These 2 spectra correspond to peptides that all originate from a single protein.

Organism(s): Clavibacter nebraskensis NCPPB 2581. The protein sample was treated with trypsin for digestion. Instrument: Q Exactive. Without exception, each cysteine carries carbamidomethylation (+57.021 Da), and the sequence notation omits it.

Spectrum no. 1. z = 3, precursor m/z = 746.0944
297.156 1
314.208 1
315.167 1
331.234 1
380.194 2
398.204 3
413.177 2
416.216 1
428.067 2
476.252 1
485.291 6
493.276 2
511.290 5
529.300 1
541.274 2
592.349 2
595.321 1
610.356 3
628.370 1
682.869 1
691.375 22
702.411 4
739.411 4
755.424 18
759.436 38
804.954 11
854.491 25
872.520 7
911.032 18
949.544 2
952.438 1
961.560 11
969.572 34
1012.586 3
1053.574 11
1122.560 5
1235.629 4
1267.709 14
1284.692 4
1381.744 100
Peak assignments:
| m/z | ion |
|---|---|
| 331.234 | y3 +AIK |
| 702.411 | y7 |
| 759.436 | y8 +G |
| 872.520 | y9 +I |
| 969.572 | y10 +P |
| 485.291 | y10^2 |
| 1284.692 | y14 |
| 1381.744 | y15 +P |
| 691.375 | y15^2 |
| 755.424 | y16^2 +K |
| 804.954 | y17^2 +V |
| 854.491 | y18^2 +V |
| 911.032 | y19^2 +I |
| 961.560 | y20^2 +T |
| 315.167 | b4 |
| 416.216 | b5 +T |
| 529.300 | b6 +I |
| 628.370 | b7 +V |
| 1267.709 | b14 |
| 314.208 | y3-NH3 |
| 297.156 | b4-H2O |
| 398.204 | b5-H2O |
| 511.290 | b6-H2O |
| 610.356 | b7-H2O |
| 413.177 | internal PGSGN |
Match: GGVTTIVVKPGSGNPIGGQSVAIK
Certainty: near certain, 99%

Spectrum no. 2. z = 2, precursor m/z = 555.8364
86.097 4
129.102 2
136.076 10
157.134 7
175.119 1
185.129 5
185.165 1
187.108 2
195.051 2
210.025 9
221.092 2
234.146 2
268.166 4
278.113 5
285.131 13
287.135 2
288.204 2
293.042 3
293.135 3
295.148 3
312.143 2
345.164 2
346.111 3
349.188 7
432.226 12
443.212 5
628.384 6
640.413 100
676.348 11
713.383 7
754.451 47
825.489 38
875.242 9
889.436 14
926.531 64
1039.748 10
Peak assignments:
| m/z | ion |
|---|---|
| 175.119 | y1 +R |
| 288.204 | y2 +L |
| 640.413 | y6 |
| 754.451 | y7 +N |
| 825.489 | y8 +A |
| 926.531 | y9 +T |
| 185.129 | b2 +AI |
| 268.166 | b3-H2O |
| 157.134 | a2 |
| 287.135 | internal TAN |
| 86.097 | imm. L/I |
Match: AITANPAAILR
Certainty: near certain, 99%

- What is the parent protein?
  Amidohydrolase (CMN_01530, A0AAI8ZI91).

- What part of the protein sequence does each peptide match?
  GGVTTIVVKPGSGNPIGGQSVAIK (125-148), AITANPAAILR (350-360).

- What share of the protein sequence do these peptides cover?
  Coverage = 35/419 residues = 8%.